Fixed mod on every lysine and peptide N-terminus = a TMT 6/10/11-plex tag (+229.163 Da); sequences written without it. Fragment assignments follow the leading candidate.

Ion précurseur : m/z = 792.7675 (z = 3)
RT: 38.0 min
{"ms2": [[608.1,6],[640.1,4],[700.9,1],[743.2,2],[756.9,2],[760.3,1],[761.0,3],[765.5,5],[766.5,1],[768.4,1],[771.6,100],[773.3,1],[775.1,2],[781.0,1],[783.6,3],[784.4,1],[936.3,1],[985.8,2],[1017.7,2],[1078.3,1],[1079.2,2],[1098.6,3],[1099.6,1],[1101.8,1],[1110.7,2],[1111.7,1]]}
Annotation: y17 3+ = 608.1, y19 2+ +VI = 1017.7, b5 = 783.6, b8 +EAD = 1098.6, b12 2+ = 761.0, b5-H2O = 765.5, b5-H2O 13C = 766.5, b5 13C = 784.4, b8 13C = 1099.6
Top hit: IVILDEADSM[Oxidation]TSAAQAALRR (60%)

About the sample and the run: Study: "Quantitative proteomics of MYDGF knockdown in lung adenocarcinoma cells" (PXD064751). Source organism: Homo sapiens. The protease used was trypsin. Instrument = Orbitrap Fusion Lumos; fragmentation = CID. Fragments were measured at unit resolution, so match them within 0.5 m/z.